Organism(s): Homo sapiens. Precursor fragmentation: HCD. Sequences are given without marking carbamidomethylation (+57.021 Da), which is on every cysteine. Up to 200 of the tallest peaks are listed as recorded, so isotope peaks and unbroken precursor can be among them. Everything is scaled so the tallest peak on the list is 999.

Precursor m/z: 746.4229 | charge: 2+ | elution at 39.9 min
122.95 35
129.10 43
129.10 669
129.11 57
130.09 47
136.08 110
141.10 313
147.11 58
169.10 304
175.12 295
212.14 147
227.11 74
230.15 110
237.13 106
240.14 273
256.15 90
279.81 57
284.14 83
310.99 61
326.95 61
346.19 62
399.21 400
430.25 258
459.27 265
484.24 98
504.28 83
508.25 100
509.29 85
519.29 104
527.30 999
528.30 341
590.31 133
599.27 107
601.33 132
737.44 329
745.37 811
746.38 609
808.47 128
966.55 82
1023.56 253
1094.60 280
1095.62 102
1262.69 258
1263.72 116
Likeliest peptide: TKPAAGGTAPLPPWK
Reliability: 0.99
Runners-up: n/a
Chemical formula: C70H110N18O18 | Explained intensity: 56% | Protein match: Zyxin (ZYX, Q15942) | Species: Homo sapiens
Interpreted peaks:
129.10	y1-H2O
130.09	y1-NH3
141.10	internal-PA-CO
147.11	y1
169.10	internal-PA
212.14	b2-H2O
230.15	b2
240.14	internal-PAA
256.15	internal-PW-CO
284.14	internal-PW
430.25	y3
509.29	y4-H2O
527.30	y4
528.30	y4 M+1
737.44	y6
808.47	y7
966.55	y9
1023.56	y10
1094.60	y11
1262.69	y13